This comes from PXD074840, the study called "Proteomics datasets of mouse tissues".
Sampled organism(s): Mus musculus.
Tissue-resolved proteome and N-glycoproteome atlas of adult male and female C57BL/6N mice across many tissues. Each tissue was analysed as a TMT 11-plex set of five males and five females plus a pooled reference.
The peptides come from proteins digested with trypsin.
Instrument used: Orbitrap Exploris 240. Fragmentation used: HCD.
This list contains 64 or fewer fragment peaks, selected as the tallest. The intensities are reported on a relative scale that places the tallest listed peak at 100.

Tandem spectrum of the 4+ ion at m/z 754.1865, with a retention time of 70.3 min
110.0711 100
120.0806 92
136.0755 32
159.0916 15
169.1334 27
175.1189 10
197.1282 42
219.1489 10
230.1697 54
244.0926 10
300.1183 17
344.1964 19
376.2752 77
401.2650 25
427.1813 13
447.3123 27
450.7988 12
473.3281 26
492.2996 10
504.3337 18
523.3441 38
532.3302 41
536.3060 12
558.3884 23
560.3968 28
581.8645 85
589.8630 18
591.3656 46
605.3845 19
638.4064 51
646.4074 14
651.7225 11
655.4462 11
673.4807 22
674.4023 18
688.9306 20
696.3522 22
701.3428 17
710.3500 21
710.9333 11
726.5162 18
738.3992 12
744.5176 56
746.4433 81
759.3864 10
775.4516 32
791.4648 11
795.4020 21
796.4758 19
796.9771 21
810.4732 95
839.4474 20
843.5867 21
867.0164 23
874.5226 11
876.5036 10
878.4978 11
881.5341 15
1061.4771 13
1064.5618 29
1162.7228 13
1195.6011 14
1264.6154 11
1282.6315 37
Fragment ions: 376.2752 = y1 +K(+229.16); 504.3337 = y2 +Q; 591.3656 = y3 +S; 738.3992 = y4 +M(+15.99); 839.4474 = y5 +T; 401.2650 = b3 2+ +(+229.16)-VK(+229.16)D; 450.7988 = b4 2+ +V; 532.3302 = b5 2+ +Y; 1162.7228 = b6 +V; 581.8645 = b6 2+; 638.4064 = b7 2+ +I; 688.9306 = b8 2+ +T; 746.4433 = b9 2+ +D; 810.4732 = b10 2+ +Q; 867.0164 = b11 2+ +I; 674.4023 = y4-CH4SO; 775.4516 = y5-CH4SO; 874.5226 = y6-CH4SO; 169.1334 = internal-PV-CO; 197.1282 = internal-PV; 244.0926 = internal-DQ; 344.1964 = internal-PVF; 120.0806 = F immonium; 136.0755 = Y immonium; 230.1697 = cleaved tag
Ranking:
* (+229.16)-VK(+229.16)DVYVITDQIPVFVTM(+15.99)SQK(+229.16) - 0.99
Modified residues: a TMT 6/10/11-plex tag on the N-terminus, a TMT 6/10/11-plex tag on K2, oxidation on M17 and a TMT 6/10/11-plex tag on K20
Elemental formula: C130[13C]12H232N27[15N]3O38S
Precursor mass error: -0.3 ppm
Protein: Transmembrane glycoprotein NMB (Gpnmb, Q99P91)
Precursor neutral mass: 3012.717 Da